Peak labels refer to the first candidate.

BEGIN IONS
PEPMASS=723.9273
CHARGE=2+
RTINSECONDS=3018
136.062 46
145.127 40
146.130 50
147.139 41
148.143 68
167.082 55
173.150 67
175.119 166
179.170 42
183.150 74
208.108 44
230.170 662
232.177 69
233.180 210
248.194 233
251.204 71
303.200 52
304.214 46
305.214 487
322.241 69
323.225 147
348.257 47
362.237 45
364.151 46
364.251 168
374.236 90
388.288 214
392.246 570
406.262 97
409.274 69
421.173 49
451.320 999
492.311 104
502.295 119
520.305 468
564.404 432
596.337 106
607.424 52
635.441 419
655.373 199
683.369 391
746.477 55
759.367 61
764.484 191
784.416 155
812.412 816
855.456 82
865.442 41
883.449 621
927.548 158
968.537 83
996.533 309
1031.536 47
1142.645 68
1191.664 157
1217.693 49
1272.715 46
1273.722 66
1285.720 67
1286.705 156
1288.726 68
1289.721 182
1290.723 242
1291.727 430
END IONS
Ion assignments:
- y1 +K[TMTpro], 451.320
- y2 +L, 564.404
- y3 +A, 635.441
- y4 +E, 764.484
- y5 +Y, 927.548
- b1 +[TMTpro]-S, 392.246
- b2 +Q, 520.305
- b3 +Y, 683.369
- b4 +E, 812.412
- b5 +A, 883.449
- b6 +L, 996.533
- y4-18, 746.477
- y4-17^2, 374.236
- b2-18, 502.295
- b5-18, 865.442
- a1, 364.251
- a2, 492.311
- a3, 655.373
- a4, 784.416
- a5, 855.456
- a6, 968.537
- internal YEA, 364.151
- internal QYE, 421.173
- intact tag, 305.214
Best match: [TMTpro]-SQYEALK[TMTpro] (99%)
Precursor mass error: +1.7 ppm | Bonds covered: 6 of 6 | Organism: Mus musculus | Residues the ladder does not order: none

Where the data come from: Source organism: Mus musculus. The study looks for mechanisms of therapeutic escape in CRLF2-rearranged Ph-like acute lymphoblastic leukemia patient-derived xenografts treated in vivo with the JAK inhibitor ruxolitinib. Leukemia cells harvested at five treatment timepoints from two xenograft models were combined in one TMT16 phosphoproteomics pool. The pool was fractionated, and each run is one fraction. Sample conditions: run type: fraction series; material: leukemia cells from xenograft; health: CRLF2-rearranged Ph-like B-cell acute lymphoblastic leukemia; treatment: ruxolitinib in vivo; extract: TiO2 phosphopeptide enrichment; mixed channels: ruxolitinib 0, 3, 7, 28, 56 days in two xenograft models; fraction: 20. Proteins were digested with trypsin. Data were collected with HCD fragmentation on Q Exactive HF.